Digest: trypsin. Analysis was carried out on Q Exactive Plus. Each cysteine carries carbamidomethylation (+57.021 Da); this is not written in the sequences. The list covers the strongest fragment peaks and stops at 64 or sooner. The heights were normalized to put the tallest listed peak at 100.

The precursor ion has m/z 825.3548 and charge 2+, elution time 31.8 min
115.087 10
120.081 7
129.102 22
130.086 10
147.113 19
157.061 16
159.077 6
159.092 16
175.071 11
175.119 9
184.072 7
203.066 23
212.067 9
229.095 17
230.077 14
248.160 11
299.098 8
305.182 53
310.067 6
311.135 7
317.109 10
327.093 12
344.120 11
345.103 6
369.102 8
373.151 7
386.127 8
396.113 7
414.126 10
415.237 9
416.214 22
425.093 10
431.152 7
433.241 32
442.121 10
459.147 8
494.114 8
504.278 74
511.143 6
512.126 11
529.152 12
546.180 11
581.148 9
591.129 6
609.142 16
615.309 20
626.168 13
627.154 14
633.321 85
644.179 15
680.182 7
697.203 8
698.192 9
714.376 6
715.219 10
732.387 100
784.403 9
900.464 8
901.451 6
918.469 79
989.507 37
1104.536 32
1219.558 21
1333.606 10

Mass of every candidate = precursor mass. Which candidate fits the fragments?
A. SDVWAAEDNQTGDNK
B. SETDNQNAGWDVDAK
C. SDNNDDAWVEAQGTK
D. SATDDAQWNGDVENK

The peptide is SDNNDDAWVEAQGTK (C). How many b and y ions does each candidate match? 2 for A, 1 for B, 16 for C and 2 for D.

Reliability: confident
Assignments: 147.113 y1; 248.160 y2; 305.182 y3; 433.241 y4; 504.278 y5; 633.321 y6; 732.387 y7; 918.469 y8; 989.507 y9; 1104.536 y10; 1219.558 y11; 1333.606 y12; 203.066 b2; 317.109 b3; 431.152 b4; 546.180 b5; 129.102 y1-18; 130.086 y1-17; 416.214 y4-17; 615.309 y6-18; 714.376 y7-18; 900.464 y8-18; 299.098 b3-18; 414.126 b4-17; 529.152 b5-17; 644.179 b6-17; 715.219 b7-17; 175.071 a2; 159.077 internal GT; 229.095 internal NN; 230.077 internal DN; 344.120 internal DNN; 345.103 internal NDD; 373.151 internal DAW; 459.147 internal DNND; 159.092 imm. W